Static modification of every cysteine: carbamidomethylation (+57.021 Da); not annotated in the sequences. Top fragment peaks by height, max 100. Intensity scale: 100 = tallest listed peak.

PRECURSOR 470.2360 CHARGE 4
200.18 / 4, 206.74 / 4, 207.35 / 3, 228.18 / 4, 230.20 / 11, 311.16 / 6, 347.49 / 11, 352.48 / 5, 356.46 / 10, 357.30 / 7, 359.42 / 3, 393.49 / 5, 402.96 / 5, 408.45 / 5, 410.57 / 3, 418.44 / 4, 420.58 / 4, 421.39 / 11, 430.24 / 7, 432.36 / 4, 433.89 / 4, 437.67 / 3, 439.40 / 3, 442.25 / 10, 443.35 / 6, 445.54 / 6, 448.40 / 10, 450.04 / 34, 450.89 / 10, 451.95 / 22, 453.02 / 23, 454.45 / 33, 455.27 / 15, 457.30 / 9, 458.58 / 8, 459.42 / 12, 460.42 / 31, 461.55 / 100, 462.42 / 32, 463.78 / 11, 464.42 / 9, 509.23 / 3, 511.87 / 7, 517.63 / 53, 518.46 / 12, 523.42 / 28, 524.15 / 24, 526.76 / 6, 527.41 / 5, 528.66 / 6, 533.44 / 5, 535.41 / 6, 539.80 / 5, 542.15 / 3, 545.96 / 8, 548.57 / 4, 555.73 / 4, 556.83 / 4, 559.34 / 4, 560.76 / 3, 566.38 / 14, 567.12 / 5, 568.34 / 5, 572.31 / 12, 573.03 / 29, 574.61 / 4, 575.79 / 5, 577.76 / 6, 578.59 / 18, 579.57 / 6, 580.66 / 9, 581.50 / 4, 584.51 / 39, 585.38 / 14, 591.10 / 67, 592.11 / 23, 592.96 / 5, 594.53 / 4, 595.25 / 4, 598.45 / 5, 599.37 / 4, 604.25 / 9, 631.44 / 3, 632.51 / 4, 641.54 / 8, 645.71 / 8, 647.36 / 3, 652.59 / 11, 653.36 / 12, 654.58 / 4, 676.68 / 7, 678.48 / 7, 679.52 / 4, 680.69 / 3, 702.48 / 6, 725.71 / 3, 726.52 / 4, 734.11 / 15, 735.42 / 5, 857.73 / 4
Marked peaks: y5+ 598.45, y6++ +I 356.46, y10++ 604.25, y13+++ +FLT 523.42, b2+ +YM(ox) 311.16, b9++ 584.51, b12++ +IAD 734.11, b7-H2O++ 460.42
ID: YM(ox)FLTHKDDIADHKK
P(correct): 99%
Molecular formula: C84H128N22O25S; Error: +0.4 ppm; Intensity explained: 13%; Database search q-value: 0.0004; Source protein: Metallo-beta-lactamase domain-containing protein (SELMODRAFT_140607, D8QRZ4); Protein positions: 185-199; Species: Selaginella moellendorffii; Neutral mass: 1876.915 Da; Residues whose order the peaks leave open: Y1-M2, F3-T5, H6-D9, A11-D12, H13-K15

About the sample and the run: The material is from Selaginella moellendorffii. Sample conditions: run type: fraction series; material: green tissue; extract: native protein extract, size exclusion chromatography; fraction: SEC fraction 33. Proteins were cut into peptides with trypsin. The mass spectrometer used for acquisition was Orbitrap Fusion Lumos. Fragment tolerance: 0.5 m/z.